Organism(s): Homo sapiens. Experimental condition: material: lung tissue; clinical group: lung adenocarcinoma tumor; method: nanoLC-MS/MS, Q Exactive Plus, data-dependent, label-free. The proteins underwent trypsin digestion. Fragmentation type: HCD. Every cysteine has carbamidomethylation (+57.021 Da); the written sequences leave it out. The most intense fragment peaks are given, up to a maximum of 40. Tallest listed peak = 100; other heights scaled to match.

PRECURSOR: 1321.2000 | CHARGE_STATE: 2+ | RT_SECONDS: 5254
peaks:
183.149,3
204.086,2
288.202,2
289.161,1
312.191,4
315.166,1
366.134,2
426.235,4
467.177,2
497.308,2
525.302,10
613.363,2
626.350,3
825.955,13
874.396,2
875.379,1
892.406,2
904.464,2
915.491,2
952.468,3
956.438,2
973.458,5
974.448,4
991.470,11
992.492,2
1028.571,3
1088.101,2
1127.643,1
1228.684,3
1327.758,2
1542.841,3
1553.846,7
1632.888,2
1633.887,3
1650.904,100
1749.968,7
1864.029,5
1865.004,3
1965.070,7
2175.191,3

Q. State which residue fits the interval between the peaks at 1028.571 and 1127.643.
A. Observed difference: 99.072. Matching residue: valine (V). Residue mass: 99.068.

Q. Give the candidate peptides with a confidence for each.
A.
1. SN[+0.9840]YTPITNVPPEVTVLTNSPVELR | good

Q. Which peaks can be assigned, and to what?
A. {"288.202": "y2", "312.191": "internal TPI", "315.166": "internal TNV", "366.134": "b3", "426.235": "internal PITN", "467.177": "b4", "525.302": "internal PITNV", "613.363": "y5", "825.955": "y15++", "874.396": "b8-H2O", "875.379": "b8-NH3", "892.406": "b8", "915.491": "y8", "973.458": "b9-H2O", "974.448": "b9-NH3", "991.470": "b9", "1028.571": "y9", "1088.101": "y20++", "1127.643": "y10", "1228.684": "y11", "1327.758": "y12", "1553.846": "y14", "1632.888": "y15-H2O", "1633.887": "y15-NH3", "1650.904": "y15", "1749.968": "y16", "1864.029": "y17", "1965.070": "y18", "2175.191": "y20"}

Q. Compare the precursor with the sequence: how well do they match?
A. Taking 1321.1896 as the calculated m/z, the error equals +7.9 ppm.

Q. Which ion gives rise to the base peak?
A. Assignment for m/z 1650.904: y15, i.e. the last 15 residues (PPEVTVLTNSPVELR), charge 1+.

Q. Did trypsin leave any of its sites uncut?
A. There are none.